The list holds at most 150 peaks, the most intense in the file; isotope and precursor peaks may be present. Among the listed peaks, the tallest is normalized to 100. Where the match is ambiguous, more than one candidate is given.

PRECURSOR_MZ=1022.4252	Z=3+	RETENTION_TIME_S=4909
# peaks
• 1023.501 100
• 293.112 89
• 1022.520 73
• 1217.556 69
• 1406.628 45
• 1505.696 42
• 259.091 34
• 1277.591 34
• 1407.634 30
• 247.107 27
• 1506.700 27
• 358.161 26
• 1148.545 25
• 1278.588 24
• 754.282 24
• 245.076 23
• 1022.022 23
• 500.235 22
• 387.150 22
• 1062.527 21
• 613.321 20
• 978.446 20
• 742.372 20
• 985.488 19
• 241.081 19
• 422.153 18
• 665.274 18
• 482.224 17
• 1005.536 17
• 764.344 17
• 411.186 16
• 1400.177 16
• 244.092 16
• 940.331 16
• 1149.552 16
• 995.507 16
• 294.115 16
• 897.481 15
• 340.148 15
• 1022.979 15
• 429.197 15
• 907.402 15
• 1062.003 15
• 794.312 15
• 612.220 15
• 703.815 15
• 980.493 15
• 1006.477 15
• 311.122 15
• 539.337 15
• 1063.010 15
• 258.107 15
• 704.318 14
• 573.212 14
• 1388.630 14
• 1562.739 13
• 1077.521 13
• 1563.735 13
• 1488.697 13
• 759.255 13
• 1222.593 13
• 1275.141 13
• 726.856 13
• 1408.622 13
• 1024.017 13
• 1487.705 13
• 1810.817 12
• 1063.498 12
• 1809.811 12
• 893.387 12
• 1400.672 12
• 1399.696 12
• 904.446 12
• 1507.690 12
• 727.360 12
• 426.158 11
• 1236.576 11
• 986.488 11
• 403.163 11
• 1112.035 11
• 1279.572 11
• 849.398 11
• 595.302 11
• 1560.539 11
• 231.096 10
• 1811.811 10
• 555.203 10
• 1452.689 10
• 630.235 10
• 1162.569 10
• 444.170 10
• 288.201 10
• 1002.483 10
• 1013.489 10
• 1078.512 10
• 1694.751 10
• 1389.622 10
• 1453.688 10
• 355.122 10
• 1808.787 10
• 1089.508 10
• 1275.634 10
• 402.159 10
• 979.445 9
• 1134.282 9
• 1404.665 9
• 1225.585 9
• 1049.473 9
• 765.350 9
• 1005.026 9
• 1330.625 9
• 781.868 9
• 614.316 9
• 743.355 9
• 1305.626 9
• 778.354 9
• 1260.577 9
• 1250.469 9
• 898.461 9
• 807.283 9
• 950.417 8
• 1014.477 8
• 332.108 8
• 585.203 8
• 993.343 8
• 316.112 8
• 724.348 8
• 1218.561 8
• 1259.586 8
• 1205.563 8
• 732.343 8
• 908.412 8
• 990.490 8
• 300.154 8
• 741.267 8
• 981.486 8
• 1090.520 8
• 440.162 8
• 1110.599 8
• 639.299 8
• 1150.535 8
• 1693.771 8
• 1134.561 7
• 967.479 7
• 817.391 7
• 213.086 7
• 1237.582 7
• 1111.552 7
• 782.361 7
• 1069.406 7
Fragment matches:
* 311.122 = y2
* 440.162 = y3
* 754.282 = y7
* 1069.406 = y10
* 1560.539 = y15
* 245.076 = b2
* 358.161 = b3
* 429.197 = b4
* 500.235 = b5
* 613.321 = b6
* 742.372 = b7
* 985.488 = b9
* 1148.545 = b10
* 1277.591 = b11
* 639.299 = b11(2+)
* 1406.628 = b12
* 703.815 = b12(2+)
* 1505.696 = b13
* 1562.739 = b14
* 781.868 = b14(2+)
* 1693.771 = b15
* 1808.787 = b16
* 293.112 = y2-18
* 422.153 = y3-18
* 340.148 = b3-18
* 411.186 = b4-18
* 482.224 = b5-18
* 595.302 = b6-18
* 724.348 = b7-18
* 967.479 = b9-18
* 1259.586 = b11-18
* 1260.577 = b11-17
* 1388.630 = b12-18
* 1487.705 = b13-18
* 1488.697 = b13-17
* 244.092 = int. GEG
* 258.107 = int. EGA
* 300.154 = int. DLA
* 316.112 = int. EGE
* 387.150 = int. EGAE
* 403.163 = int. VGMD
* 294.115 = y2-18 M+1
* 704.318 = b12(2+) M+1
* 986.488 = b9 M+1
* 1149.552 = b10 M+1
* 1278.588 = b11 M+1
* 1389.622 = b12-18 M+1
* 1407.634 = b12 M+1
* 1506.700 = b13 M+1
* 1563.735 = b14 M+1
Leading candidate: EDLAALEKDYEEVGMDSTEGEGEGAEEY, 0.99
Mods: none; Elemental formula: C127H189N29O57S; Theoretical neutral mass: 3064.2503 Da; Bonds covered: 18 of 27; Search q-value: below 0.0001; Precursor neutral mass: 3064.254 Da

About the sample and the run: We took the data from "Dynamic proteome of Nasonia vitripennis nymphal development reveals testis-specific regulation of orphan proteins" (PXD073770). The sample is from Nasonia vitripennis. The digest was prepared with trypsin. Instrument for these spectra: Q Exactive HF.